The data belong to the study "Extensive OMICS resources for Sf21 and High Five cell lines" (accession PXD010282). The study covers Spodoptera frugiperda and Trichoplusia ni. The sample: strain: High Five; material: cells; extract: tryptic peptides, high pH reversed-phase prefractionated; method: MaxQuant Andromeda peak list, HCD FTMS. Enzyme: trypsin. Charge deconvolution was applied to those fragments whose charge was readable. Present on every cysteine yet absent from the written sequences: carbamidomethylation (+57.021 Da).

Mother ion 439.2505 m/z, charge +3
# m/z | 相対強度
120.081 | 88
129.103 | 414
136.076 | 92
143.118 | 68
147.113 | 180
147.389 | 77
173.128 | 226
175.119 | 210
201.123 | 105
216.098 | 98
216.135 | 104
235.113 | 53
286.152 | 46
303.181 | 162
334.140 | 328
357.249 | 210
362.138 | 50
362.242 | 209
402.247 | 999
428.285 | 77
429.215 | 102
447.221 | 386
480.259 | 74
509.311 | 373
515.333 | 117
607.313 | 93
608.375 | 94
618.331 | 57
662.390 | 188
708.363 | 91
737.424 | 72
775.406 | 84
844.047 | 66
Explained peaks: imm F at 120.081 | y1-H2O at 129.103 | y1 at 147.113 | y3 at 362.242 | b4 at 480.259 | y4 at 509.311 | y5 at 608.375 | b6 at 708.363 | y6 at 737.424
Suggested sequence: KHDVVEVFSKK (99%)
Modified residues: none
Formula: C60H98N16O17
Calculated mass: 1314.7296 Da
Share of listed intensity explained: 29%
Cleavages seen: 6 of 10
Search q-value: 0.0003
Measured neutral mass: 1314.730 Da